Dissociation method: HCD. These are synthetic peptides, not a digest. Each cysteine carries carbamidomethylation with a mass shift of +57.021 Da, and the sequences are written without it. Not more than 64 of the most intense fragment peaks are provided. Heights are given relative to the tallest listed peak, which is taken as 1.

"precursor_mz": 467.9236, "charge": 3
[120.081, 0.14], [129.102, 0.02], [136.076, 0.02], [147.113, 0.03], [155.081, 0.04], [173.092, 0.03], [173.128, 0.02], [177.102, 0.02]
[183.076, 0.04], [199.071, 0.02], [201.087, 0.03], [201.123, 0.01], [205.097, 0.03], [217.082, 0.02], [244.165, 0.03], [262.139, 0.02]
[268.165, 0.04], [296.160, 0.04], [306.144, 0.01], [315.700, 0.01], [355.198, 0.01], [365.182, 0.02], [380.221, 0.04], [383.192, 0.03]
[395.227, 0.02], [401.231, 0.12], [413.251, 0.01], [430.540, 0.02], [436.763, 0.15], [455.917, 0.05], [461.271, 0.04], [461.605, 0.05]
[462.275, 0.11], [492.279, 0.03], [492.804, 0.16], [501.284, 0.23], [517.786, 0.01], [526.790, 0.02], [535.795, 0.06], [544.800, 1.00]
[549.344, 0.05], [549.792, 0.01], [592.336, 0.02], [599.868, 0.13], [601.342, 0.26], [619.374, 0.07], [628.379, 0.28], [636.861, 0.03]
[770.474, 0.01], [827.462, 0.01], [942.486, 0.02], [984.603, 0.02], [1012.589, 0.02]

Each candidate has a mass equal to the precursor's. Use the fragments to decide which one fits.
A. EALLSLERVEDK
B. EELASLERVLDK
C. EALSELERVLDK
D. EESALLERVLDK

Candidate C. The b and y ions that match come to 6 for A, 6 for B, 10 for C and 6 for D.

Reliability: very strong, 99%
Annotated peaks:
544.800,y9++
601.342,y10++
501.284,y8++
436.763,y7++
401.231,y10+++
535.795,y9-H2O++
296.160,b3-H2O
380.221,y6++
183.076,b2-H2O
383.192,b4-H2O
636.861,y11++
492.279,y8-H2O++
173.092,a2
147.113,y1
201.087,b2
262.139,y2
129.102,y1-H2O
173.128,int. LS-CO
199.071,int. SE-H2O
217.082,int. SE
592.336,y10-H2O++
201.123,int. LS
315.700,y5++